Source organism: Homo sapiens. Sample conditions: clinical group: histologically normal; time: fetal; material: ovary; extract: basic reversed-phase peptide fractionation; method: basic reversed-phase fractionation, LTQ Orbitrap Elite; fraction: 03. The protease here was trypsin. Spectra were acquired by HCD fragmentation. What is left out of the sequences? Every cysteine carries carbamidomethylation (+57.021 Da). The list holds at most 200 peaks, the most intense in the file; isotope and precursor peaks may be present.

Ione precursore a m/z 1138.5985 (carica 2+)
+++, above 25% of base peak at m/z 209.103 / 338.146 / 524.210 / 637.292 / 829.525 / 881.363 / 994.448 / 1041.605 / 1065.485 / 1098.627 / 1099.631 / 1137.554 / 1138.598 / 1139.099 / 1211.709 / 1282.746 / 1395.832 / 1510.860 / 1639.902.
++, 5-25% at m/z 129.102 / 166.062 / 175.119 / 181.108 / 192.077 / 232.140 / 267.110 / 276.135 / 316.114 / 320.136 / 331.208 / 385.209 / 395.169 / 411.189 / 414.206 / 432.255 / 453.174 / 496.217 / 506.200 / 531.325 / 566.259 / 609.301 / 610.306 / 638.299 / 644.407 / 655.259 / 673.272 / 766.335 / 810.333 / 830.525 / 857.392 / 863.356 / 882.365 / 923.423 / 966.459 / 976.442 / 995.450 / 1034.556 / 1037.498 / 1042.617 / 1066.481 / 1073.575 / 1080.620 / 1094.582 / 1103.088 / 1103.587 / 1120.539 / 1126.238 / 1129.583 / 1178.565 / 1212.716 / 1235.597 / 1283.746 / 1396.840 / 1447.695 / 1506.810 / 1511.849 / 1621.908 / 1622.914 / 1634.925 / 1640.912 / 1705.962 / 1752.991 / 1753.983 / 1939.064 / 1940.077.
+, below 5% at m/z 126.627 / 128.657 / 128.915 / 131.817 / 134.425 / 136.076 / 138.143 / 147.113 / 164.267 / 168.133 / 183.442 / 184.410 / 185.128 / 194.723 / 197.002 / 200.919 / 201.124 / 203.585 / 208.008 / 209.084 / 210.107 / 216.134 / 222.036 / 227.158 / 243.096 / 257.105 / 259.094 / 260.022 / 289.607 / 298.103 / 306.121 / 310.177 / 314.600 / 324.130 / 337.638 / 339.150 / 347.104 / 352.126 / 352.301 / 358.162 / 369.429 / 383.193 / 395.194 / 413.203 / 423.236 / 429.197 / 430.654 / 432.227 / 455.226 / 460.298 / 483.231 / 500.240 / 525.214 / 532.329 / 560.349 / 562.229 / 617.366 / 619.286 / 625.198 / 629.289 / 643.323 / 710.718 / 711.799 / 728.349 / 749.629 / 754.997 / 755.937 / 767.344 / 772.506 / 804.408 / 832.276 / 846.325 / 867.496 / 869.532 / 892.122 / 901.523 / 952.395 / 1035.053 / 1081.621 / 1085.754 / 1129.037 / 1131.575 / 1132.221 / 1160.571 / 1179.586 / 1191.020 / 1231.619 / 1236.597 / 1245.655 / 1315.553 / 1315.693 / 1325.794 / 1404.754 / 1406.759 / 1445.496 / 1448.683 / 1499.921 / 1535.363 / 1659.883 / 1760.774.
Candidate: AHEGEIEDLALGPDGKLVTVGR
Confidence: firm
Other contenders: none
Mods: none; Formula: C98H162N28O34; Precursor error: +0.7 ppm; Bonds covered: 20 of 21; Source protein: Guanine nucleotide-exchange factor SEC12 (PREB, Q9HCU5); Neutral mass: 2275.182 Da; Residues whose order the peaks leave open: P13-D14
Marked peaks:
  175.12 y1
  181.11 a2
  185.13 int. LA
  201.12 int. VT
  209.10 b2
  210.11 b2 13C
  232.14 y2
  267.11 int. HE
  298.10 int. EGE-H2O
  306.12 int. HEG-H2O
  316.11 int. EGE
  320.14 b3-H2O
  324.13 int. HEG
  331.21 y3
  338.15 b3
  339.15 b3 13C
  358.16 int. IED
  383.19 int. LGPD
  395.17 b4
  429.20 int. EGEI
  432.26 y4
  453.17 int. HEGE
  496.22 a5
  506.20 b5-H2O
  524.21 b5
  525.21 b5 13C
  531.33 y5
  532.33 y5 13C
  609.30 a6
  610.31 a6 13C
  619.29 b6-H2O
  637.29 b6
  638.30 b6 13C
  644.41 y6
  755.94 y15^2+
  766.34 b7
  767.34 b7 13C
  772.51 y7
  829.53 y8
  830.53 y8 13C
  863.36 b8-H2O
  881.36 b8
  882.37 b8 13C
  966.46 a9
  976.44 b9-H2O
  994.45 b9
  995.45 b9 13C
  1034.56 y20^2+
  1035.05 y20^2+ 13C
  1041.61 y10
  1042.62 y10 13C
  1065.49 b10
  1066.48 b10 13C
  1080.62 y11-H2O
  1081.62 y11-H2O 13C
  1098.63 y11
  1099.63 y11 13C
  1103.09 y21^2+
  1103.59 y21^2+ 13C
  1129.58 precursor-H2O^2+
  1138.60 precursor^2+
  1139.10 precursor^2+ 13C
  1178.57 b11
  1211.71 y12
  1212.72 y12 13C
  1235.60 b12
  1236.60 b12 13C
  1282.75 y13
  1283.75 y13 13C
  1395.83 y14
  1396.84 y14 13C
  1510.86 y15
  1639.90 y16
  1640.91 y16 13C
  1752.99 y17
  1753.98 y17 13C
  1939.06 y19
  1940.08 y19 13C